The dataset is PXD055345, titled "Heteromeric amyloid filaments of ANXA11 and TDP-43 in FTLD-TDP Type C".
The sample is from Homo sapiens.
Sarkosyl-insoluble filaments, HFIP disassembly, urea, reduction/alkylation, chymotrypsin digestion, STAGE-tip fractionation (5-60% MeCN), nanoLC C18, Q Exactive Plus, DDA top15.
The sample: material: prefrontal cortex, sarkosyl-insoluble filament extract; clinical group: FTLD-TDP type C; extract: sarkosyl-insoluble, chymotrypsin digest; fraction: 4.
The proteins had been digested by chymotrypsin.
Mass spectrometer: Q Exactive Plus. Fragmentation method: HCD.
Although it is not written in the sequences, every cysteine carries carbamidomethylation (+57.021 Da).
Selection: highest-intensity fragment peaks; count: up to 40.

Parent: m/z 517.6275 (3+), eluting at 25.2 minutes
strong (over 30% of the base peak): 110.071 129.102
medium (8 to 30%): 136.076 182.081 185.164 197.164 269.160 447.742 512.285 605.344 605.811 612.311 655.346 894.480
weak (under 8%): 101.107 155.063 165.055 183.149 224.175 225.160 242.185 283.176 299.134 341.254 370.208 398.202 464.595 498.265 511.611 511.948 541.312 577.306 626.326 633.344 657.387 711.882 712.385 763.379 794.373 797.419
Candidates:
#1 KLVGGTTPGKGGQTHL: 0.99
Modified residues: none
Formula: C67H115N21O21
Calculated mass: 1549.8576 Da
Precursor mass error: +2.0 ppm
Backbone bonds with an ion: 10 of 15
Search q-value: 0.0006
Annotation:
- 269.160: y2+
- 370.208: y3+
- 498.265: y4+
- 612.311: y6+
- 797.419: y8+
- 894.480: y9+
- 447.742: y9++
- 577.306: y12++
- 605.811: y13++
- 655.346: y14++
- 711.882: y15++
- 242.185: b2+
- 341.254: b3+
- 657.387: b7+
- 224.175: b2-H2O+
- 225.160: b2-NH3+
- 633.344: b14-NH3++
- 101.107: a1+
- 511.948: precursor-NH3+++
- 283.176: internal PGK
- 110.071: Imm-H
- 512.285: precursor-NH3+++ iso1
- 712.385: y15++ iso1